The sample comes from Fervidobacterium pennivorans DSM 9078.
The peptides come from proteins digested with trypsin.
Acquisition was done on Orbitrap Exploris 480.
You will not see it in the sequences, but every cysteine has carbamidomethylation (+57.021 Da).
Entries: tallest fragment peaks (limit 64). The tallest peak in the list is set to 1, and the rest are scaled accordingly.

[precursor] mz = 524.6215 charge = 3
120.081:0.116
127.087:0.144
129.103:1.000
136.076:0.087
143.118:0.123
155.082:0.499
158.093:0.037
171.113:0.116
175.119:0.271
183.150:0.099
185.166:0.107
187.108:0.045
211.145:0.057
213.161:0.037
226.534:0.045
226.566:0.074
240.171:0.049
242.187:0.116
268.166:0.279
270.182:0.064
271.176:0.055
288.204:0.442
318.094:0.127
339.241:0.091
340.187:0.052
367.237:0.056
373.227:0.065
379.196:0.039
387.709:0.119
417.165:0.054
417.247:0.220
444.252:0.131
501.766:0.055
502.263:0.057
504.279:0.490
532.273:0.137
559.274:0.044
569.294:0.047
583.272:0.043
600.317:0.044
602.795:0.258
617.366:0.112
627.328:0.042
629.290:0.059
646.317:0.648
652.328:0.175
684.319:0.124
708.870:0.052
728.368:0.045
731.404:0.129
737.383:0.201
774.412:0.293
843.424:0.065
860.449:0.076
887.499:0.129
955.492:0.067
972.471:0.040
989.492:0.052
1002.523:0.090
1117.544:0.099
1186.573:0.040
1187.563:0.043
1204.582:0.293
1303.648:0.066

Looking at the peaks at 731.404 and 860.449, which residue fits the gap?
The step is 129.045; glutamate (E) has residue mass 129.043 and matches it.

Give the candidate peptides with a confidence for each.
LKMPLEENISELR (prob. 99%)

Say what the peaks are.
y4	504.279
y2	288.204
y1	175.119
y3	417.247
y6	731.404
b2	242.187
y5	617.366
y7	860.449
b8	955.492
y7-17	843.424
b3	373.227
y2-17	271.176
internal-PLE	340.187
y8	989.492
y10(2+)	600.317
internal-PLEEN	583.272
y8-17	972.471
y1-17	158.093